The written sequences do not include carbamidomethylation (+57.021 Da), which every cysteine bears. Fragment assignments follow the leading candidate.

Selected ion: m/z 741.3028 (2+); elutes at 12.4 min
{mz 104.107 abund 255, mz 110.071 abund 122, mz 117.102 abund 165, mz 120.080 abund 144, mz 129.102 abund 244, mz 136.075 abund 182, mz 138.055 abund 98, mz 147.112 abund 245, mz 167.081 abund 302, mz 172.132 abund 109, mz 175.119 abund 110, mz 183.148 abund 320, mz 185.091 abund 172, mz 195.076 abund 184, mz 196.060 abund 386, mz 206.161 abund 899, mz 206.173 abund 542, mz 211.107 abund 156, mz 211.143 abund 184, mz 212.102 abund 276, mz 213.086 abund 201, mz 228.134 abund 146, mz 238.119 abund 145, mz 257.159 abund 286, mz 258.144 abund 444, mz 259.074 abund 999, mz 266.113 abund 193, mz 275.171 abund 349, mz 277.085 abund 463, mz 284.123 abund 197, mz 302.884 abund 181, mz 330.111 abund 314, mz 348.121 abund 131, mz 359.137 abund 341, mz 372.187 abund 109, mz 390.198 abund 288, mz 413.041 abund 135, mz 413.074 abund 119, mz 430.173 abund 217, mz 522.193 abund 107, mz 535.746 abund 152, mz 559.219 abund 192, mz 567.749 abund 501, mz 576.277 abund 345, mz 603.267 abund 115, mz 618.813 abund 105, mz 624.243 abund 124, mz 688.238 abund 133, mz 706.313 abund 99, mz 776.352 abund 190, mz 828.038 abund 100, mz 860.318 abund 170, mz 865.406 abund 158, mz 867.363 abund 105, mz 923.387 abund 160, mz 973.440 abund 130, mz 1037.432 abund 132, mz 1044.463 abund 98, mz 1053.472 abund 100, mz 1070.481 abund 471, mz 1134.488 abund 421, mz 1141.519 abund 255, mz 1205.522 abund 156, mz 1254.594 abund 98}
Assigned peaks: y1 at 147.112, y2 at 275.171, y3 at 390.198, y4 at 576.277, y6 at 776.352, y7 at 923.387, y8 at 1037.432, y9 at 1134.488, y9++ at 567.749, y10 at 1205.522, y10++ at 603.267, b2 at 277.085, b3 at 348.121, b5 at 559.219, y1-H2O at 129.102, y2-H2O at 257.159, y2-NH3 at 258.144, y3-H2O at 372.187, y8-CH4SO at 973.440, y9-CH4SO at 1070.481, y9-CH4SO++ at 535.746, y10-CH4SO at 1141.519, b2-CH4SO at 213.086, b2-H2O at 259.074, b3-CH4SO at 284.123, b3-H2O at 330.111, b6-H2O at 688.238, internal PNM(ox) at 359.137, internal WDQ at 430.173
Leading candidate: EM(ox)APNM(ox)AEWDQK
Est. probability: 0.99
Mass error: -3.5 ppm | Explained intensity: 55% | Bonds covered: 9 of 11 | Observed mass: 1480.591 Da

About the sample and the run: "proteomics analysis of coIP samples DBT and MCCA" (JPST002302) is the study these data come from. Sample origin: Mus musculus. The sample: treatment: anti-MCCA antibody pull-down. Proteolytic enzyme: trypsin. These are HCD spectra acquired on Q Exactive.